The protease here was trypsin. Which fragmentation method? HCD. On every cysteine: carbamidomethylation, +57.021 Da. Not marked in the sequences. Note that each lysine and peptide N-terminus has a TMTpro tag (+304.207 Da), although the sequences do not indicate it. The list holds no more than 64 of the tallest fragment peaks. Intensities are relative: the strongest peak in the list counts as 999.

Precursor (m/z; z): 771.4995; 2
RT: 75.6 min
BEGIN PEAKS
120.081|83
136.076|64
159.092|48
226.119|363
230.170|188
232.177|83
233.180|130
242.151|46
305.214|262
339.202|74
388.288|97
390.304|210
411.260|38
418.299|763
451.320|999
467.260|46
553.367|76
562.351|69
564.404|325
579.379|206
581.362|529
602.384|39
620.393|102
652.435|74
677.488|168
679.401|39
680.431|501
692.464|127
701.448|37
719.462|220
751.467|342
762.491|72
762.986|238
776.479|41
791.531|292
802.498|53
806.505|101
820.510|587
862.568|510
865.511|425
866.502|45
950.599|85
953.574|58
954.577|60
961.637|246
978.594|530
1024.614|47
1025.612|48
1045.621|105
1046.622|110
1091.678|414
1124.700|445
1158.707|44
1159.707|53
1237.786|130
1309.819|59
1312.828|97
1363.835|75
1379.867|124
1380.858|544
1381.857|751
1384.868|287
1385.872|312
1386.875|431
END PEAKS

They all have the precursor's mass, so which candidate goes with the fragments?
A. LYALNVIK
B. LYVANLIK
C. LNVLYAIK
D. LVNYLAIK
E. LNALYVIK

B; LYVANLIK. b and y ions matched to peaks: 8 for A, 14 for B, 6 for C, 7 for D and 6 for E.

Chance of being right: 0.99
Assigned peaks: 451.320 y1, 418.299 b1, 978.594 b6, 581.362 b2, 862.568 y5, 680.431 b3, 1124.700 y7, 865.511 b5, 1091.678 b7, 751.467 b4, 564.404 y2, 791.531 y4, 305.214 whole tag, 961.637 y6, 762.986 precursor-17^2, 390.304 a1, 677.488 y3, 950.599 a6, 553.367 a2, 652.435 a3, 762.491 precursor-18^2, 136.076 Imm-Y